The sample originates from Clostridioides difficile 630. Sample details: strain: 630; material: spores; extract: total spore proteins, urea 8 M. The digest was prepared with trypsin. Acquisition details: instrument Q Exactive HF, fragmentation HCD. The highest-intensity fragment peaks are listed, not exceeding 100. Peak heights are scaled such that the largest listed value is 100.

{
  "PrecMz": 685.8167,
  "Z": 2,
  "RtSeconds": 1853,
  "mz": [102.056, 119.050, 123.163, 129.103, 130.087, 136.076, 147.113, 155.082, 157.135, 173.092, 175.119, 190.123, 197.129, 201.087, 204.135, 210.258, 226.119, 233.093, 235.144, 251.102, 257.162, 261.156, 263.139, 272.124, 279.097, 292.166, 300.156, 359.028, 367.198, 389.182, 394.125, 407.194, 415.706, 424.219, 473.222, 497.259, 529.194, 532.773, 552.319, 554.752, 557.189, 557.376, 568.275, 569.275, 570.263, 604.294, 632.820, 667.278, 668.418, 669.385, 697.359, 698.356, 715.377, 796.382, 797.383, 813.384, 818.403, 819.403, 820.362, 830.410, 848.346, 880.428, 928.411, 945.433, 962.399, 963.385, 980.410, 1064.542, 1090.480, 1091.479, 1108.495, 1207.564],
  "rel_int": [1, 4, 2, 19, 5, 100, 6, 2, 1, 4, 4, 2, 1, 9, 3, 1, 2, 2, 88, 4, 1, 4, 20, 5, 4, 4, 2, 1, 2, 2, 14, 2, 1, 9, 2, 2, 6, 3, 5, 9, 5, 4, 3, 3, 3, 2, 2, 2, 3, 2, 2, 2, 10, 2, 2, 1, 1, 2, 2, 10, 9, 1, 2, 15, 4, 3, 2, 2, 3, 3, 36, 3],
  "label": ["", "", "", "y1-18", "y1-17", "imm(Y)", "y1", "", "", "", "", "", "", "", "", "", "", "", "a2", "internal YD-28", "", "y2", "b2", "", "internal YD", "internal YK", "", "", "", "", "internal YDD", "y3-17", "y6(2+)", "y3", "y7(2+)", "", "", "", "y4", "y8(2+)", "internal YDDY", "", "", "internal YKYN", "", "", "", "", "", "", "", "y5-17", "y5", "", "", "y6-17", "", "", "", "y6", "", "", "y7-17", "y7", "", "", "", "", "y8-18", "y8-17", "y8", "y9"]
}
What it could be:
1. YVYDDYKYNK | 0.99
Modified residues: none
Precursor mass error: -0.1 ppm
Matched intensity: 78%
Cleavages seen: 9 of 9
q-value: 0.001
Neutral mass: 1369.619 Da
Stretches of unproven order: none